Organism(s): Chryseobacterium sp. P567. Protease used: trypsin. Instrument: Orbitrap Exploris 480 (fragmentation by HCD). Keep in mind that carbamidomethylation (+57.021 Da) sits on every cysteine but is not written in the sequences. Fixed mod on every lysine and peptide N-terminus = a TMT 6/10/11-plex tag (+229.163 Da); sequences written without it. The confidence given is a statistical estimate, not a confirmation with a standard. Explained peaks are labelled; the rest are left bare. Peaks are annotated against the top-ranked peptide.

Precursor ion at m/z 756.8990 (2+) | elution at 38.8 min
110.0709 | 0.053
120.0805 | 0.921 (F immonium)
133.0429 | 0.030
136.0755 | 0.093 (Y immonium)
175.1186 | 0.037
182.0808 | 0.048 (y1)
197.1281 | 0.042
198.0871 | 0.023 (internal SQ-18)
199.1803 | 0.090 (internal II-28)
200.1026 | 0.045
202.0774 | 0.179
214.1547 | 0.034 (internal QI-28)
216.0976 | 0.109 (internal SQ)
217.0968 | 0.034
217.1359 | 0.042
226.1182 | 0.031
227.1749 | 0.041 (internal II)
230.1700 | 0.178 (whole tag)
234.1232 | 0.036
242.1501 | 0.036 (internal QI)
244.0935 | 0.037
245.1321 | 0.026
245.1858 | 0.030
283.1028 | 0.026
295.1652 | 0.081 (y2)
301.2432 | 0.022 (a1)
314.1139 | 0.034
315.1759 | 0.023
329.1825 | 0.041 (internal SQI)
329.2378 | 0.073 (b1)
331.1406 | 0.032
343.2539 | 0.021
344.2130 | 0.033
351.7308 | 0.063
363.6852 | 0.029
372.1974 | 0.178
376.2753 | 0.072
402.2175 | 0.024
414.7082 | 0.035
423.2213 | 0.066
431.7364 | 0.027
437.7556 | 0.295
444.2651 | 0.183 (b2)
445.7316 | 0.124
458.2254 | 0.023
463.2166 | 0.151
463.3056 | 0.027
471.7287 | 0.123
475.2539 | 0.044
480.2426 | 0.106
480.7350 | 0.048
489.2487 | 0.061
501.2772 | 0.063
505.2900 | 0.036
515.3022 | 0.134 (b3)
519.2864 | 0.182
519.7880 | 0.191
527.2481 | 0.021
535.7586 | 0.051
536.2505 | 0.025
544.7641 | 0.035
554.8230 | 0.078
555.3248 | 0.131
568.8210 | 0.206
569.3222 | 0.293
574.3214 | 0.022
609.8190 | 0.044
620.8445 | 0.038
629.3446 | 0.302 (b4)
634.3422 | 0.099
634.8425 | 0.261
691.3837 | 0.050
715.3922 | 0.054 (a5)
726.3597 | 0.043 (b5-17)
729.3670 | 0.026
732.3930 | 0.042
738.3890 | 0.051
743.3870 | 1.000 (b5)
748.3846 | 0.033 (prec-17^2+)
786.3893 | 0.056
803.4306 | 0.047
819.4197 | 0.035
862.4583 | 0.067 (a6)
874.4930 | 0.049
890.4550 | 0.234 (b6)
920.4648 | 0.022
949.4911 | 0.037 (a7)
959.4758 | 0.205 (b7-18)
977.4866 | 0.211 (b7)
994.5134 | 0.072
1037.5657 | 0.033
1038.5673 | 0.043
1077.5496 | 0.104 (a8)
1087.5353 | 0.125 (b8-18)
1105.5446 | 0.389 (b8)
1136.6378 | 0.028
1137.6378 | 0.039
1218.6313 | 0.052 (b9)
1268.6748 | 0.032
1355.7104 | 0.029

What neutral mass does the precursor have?
Neutral mass = 2 × (m/z − 1.00728) = 1511.783 Da.

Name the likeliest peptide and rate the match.
VDANNFSQIIY, confident, 99%

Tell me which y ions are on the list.
y1 and y2.

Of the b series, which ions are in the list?
b1, b2, b3, b4, b5, b6, b7, b8 and b9.

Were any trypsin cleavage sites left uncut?
Missed sites: 0.